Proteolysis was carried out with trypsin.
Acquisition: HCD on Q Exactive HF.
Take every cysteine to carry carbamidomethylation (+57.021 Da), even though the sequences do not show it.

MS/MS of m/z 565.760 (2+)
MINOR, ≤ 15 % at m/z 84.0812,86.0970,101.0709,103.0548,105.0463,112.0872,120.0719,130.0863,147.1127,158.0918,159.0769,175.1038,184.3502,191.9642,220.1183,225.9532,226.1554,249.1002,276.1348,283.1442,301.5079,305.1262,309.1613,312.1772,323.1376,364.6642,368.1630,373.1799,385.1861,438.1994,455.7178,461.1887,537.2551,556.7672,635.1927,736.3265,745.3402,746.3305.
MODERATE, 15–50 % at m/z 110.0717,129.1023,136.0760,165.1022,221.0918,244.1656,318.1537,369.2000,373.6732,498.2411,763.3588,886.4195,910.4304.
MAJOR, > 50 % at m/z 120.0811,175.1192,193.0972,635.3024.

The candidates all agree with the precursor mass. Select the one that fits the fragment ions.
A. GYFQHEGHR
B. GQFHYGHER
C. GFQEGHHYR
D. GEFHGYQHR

A fits best.

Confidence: 99%
Labelled peaks: 101.07: imm. Q, 110.07: imm. H, 112.09: imm. R-NH3, 120.08: imm. F, 136.08: imm. Y, 158.09: y1-NH3, 175.12: y1, 193.10: a2, 221.09: b2, 276.13: internal FQ, 312.18: y2, 318.15: y5++, 368.16: b3, 369.20: y3, 373.18: y6-H2O++, 373.67: y6-NH3++, 455.72: y7++, 461.19: internal HEGH, 498.24: y4, 537.26: y8++, 635.30: y5, 745.34: y6-H2O, 746.33: y6-NH3, 763.36: y6, 910.43: y7